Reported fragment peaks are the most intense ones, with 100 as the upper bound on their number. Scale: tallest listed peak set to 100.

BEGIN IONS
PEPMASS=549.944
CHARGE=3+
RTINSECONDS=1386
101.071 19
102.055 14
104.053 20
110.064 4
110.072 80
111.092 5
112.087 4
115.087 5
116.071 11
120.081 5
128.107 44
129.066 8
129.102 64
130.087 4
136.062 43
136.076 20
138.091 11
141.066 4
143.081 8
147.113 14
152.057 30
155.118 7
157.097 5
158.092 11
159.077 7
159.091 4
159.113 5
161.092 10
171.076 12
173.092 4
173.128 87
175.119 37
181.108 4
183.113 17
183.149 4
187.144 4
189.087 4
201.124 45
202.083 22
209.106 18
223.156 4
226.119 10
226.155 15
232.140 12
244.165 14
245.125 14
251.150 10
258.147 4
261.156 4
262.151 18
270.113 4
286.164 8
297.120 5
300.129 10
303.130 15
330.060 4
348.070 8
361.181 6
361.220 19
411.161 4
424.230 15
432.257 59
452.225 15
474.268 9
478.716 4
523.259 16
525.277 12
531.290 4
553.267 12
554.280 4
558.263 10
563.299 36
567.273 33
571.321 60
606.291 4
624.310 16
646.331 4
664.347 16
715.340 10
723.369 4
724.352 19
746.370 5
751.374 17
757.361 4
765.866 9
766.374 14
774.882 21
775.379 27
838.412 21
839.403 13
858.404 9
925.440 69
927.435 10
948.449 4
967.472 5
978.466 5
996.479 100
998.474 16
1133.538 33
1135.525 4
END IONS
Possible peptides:
  VTSNLHASSSTMAVSR (confidence 0.99)
PTMs: none | Formula: C66H114N22O25S | Calculated monoisotopic mass: 1646.8046 Da | Matched intensity: 58% | Bond coverage: 13 of 15 | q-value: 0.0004
Assignments: y10 = 996.479, a2 = 173.128, imm H = 110.072, y9 = 925.440, y4 = 432.257, b2 = 201.124, y1 = 175.119, y5 = 563.299, y11 = 1133.538, y11(2+) = 567.273, y15(2+) isotope = 775.379, SN internal = 202.083, y15(2+) = 774.882, y8 = 838.412, imm M = 104.053, y14(2+) = 724.352, y3 = 361.220, y2 = 262.151, b2-18 = 183.113, y7 = 751.374, y6 = 664.347, TSN internal = 303.130, SNLH internal = 452.225, y15-18(2+) isotope = 766.374, y2-17 = 245.125, TS-18 internal = 171.076, y1-17 = 158.092, y11-18(2+) = 558.263, LH internal = 251.150, TS-28 internal = 161.092, y14-18(2+) = 715.340, y15-18(2+) = 765.866, AS internal = 159.077, y10-18 = 978.466, TS internal = 189.087, LH-28 internal = 223.156, AVS internal = 258.147, imm R-17 = 112.087, AS-18 internal = 141.066, y6-18 = 646.331

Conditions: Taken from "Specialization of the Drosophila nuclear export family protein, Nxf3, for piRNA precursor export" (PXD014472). Taxonomy: Drosophila melanogaster. Conditions of this sample: strain: w1118; material: ovary; genotype: wild type (control); time: 3-5 days old; treatment: Nxf3 immunoprecipitation; extract: anti-Nxf3 immunoprecipitate, on-bead trypsin digest. Digest: trypsin. The fragmentation method was HCD, and the measurements were made on Q Exactive HF.